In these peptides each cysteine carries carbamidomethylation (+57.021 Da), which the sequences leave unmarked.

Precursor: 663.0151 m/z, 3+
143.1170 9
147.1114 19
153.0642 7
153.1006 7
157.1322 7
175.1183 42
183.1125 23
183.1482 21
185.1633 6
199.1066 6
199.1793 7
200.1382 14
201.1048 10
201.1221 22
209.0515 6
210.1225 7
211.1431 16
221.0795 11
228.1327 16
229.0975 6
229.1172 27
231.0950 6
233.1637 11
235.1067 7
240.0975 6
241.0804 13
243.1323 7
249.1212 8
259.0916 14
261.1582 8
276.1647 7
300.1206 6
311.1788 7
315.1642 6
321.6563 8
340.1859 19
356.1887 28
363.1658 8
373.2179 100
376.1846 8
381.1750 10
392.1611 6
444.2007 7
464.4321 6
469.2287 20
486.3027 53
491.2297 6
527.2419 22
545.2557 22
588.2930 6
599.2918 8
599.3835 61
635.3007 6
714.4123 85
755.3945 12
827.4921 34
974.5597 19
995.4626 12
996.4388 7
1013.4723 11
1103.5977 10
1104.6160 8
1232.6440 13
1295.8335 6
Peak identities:
| m/z | ion |
|---|---|
| 175.12 | y1 +R |
| 276.16 | y2 +T |
| 373.22 | y3 +P |
| 486.30 | y4 +L |
| 599.38 | y5 +L |
| 714.41 | y6 +D |
| 827.49 | y7 +L |
| 974.56 | y8 +F |
| 1103.60 | y9 +E |
| 1232.64 | y10 +E |
| 228.13 | b2 +QV |
| 315.16 | b3 +S |
| 545.26 | b5 +TE |
| 755.39 | b7 +PL |
| 1013.47 | b9 +EE |
| 356.19 | y3-NH3 |
| 210.12 | b2-H2O |
| 527.24 | b5-H2O |
| 995.46 | b9-H2O |
| 996.44 | b9-NH3 |
| 200.14 | a2 |
| 183.15 | int(PL-CO) |
| 199.11 | int(PT) |
| 201.12 | int(LD-CO) |
| 211.14 | int(PL) |
| 229.12 | int(LD) |
| 231.10 | int(TE) |
| 233.16 | int(FL-CO) |
| 241.08 | int(EE-H2O) |
| 243.13 | int(LE) |
| 259.09 | int(EE) |
| 261.16 | int(FL) |
| 340.19 | int(EPL) |
| 376.18 | int(FLD) |
| 469.23 | int(EPLE) |
Proposed sequence: QVSTEPLEEFLDLLPTR (very strong)
Mods: none; Molecular formula: C89H143N21O30; Theoretical neutral mass: 1986.0310 Da; Intensity explained: 77%; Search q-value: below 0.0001; Protein: HD/PDEase domain-containing protein (NITMOv2_3545, A0A0K2GH56); Organism: Nitrospira moscoviensis

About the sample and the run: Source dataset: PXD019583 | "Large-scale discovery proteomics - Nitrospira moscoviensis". Origin (species): Nitrospira moscoviensis. The sample: run type: fraction series; strain: M-1; genome: NZ_CP011801.1; material: cells; medium: NOB mineral salts medium with nitrite; setting: membrane bioreactor, steady state; extract: soluble protein fraction, high pH reversed-phase fractionated; fraction: high pH fraction 6. The proteins were cleaved with trypsin. Which instrument? Q Exactive.